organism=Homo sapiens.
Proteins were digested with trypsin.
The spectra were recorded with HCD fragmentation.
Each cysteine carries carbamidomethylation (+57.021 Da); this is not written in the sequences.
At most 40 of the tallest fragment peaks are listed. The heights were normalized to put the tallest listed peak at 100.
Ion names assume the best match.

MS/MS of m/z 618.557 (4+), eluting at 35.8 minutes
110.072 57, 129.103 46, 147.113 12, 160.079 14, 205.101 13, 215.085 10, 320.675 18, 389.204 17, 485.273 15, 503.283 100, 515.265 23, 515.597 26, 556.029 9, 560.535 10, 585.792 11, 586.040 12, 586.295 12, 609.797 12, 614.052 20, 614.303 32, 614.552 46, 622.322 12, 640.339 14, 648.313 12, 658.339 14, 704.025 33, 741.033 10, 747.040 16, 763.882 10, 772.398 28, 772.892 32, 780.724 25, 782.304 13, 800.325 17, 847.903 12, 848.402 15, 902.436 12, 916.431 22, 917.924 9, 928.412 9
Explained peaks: {"110.07": "Imm-H", "129.10": "y1-18", "147.11": "y1", "205.10": "a2", "215.09": "b2-18", "320.68": "y6(2+)", "389.20": "y7(2+)", "485.27": "y5-18", "503.28": "y5", "515.27": "y13(3+)", "515.60": "y13(3+) isotope", "560.54": "y19(4+)", "585.79": "y20(4+)", "586.04": "y20(4+) isotope", "586.30": "y20(4+) 2nd isotope", "614.05": "p-18(4+)", "614.30": "p-18(4+) isotope", "614.55": "p-18(4+) 2nd isotope", "640.34": "y6", "658.34": "y17(3+)", "704.03": "y18(3+)", "747.04": "y19(3+)", "763.88": "y13-17(2+)", "772.40": "y13(2+)", "780.72": "y20(3+)", "800.33": "b7", "847.90": "b14(2+)", "848.40": "b14(2+) isotope", "916.43": "b15(2+)", "928.41": "b8"}
Putative peptide: MTEHN[Deamidated]SVKPWQQLNHHPGTTK 0.90
PTMs: deamidation on N5
Monoisotopic mass: 2470.1812 Da
Matched intensity: 84%
Species: Homo sapiens